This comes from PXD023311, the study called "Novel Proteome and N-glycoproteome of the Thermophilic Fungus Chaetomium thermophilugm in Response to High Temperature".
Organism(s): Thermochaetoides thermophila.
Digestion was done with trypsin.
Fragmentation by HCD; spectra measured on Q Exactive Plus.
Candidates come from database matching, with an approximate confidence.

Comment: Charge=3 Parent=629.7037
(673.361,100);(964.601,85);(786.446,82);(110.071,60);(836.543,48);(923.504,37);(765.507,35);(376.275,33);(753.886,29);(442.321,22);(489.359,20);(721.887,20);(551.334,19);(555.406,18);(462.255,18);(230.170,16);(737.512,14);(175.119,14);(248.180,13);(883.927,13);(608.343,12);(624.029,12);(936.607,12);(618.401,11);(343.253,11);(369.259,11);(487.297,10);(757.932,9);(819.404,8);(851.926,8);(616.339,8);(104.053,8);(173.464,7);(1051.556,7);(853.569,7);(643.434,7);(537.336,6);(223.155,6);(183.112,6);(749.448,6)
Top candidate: (tmt)-LVLE(-h2o)VAQHLGENVVR (fairly confident)
Share of listed intensity explained: 73%
Bond coverage: 12 of 14
From protein: ATP synthase subunit beta (CTHT_0006240, G0RYC9)
Species: Chaetomium thermophilum
Order taken from the database: E4-V5
Matched peaks:
(673.361,100) "y(6)";(964.601,85) "b(7)";(786.446,82) "y(7)";(110.071,60) "imm(H)";(836.543,48) "b(6)";(923.504,37) "y(8)";(765.507,35) "b(5)";(376.275,33) "?";(753.886,29) "?";(442.321,22) "b(2)";(489.359,20) "?";(721.887,20) "?";(551.334,19) "b(8)^2+";(555.406,18) "b(3)";(462.255,18) "y(8)^2+";(230.170,16) "intact tag";(737.512,14) "a(5)";(175.119,14) "y(1)";(248.180,13) "?";(883.927,13) "?";(608.343,12) "?";(624.029,12) "prec-NH3^3+";(936.607,12) "a(7)";(618.401,11) "?";(343.253,11) "b(1)";(369.259,11) "?";(487.297,10) "y(4)";(757.932,9) "b(12)^2+";(819.404,8) "?";(851.926,8) "?";(616.339,8) "y(5)";(104.053,8) "?";(173.464,7) "?";(1051.556,7) "y(9)";(853.569,7) "?";(643.434,7) "?";(537.336,6) "?";(223.155,6) "?";(183.112,6) "?";(749.448,6) "?"